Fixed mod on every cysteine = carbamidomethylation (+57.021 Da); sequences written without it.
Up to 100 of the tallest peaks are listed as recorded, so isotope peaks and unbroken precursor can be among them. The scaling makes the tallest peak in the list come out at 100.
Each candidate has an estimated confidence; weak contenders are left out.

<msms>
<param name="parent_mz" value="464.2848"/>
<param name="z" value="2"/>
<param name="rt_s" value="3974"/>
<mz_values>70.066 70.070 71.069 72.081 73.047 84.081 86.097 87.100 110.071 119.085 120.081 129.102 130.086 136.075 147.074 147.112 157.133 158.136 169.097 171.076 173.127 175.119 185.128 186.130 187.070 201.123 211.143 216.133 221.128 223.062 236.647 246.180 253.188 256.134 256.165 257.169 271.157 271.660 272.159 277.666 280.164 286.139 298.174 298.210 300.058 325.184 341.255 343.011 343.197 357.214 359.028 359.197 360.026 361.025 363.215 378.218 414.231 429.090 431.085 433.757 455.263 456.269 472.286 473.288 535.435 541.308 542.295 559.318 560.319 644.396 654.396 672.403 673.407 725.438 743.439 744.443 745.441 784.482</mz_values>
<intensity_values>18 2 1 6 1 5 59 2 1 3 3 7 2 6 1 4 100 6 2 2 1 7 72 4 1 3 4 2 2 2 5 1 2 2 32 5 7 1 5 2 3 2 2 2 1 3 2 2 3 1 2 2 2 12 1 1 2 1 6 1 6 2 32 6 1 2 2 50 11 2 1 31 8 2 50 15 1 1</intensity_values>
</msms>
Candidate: ALALSPSIR
Confidence in the match: very strong
Modifications: none
Elemental formula: C41H74N12O12
Calculated mass: 926.5549 Da
Precursor mass error: +0.1 ppm
Backbone bonds with an ion: 5 of 8
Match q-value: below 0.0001
Protein: Oxidoreductase (BATR1942_20795, A0ABM5M4I1)
Location: 65-73
Observed mass: 926.555 Da
Assigned peaks:
175.119 → y(1)
472.286 → y(4)
236.647 → y(4)++
559.318 → y(5)
280.164 → y(5)++
672.403 → y(6)
743.439 → y(7)
185.128 → b(2)
256.165 → b(3)
455.263 → y(4)-NH3
541.308 → y(5)-H2O
542.295 → y(5)-NH3
271.157 → y(5)-H2O++
654.396 → y(6)-H2O
363.215 → y(7)-H2O++
157.133 → a(2)
173.127 → int. LS-CO
201.123 → int. LS
272.159 → int. ALS
298.174 → int. LSP
298.210 → int. LAL
70.066 → P immonium
86.097 → L/I immonium
71.069 → P immonium 13C
87.100 → L/I immonium 13C
158.136 → a(2) 13C
186.130 → b(2) 13C
257.169 → b(3) 13C
271.660 → y(5)-H2O++ 13C
456.269 → y(4)-NH3 13C
473.288 → y(4) 13C
560.319 → y(5) 13C
673.407 → y(6) 13C
744.443 → y(7) 13C
745.441 → y(7) 13C2

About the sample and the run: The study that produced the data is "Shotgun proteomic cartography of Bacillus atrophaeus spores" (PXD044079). The sample was taken from Bacillus atrophaeus ATCC 9372. Sample details: strain: ATCC 9372; material: spores; extract: SDS-PAGE single band, trypsin digest. Proteolysis: trypsin. Mass spectrometer: Q Exactive HF.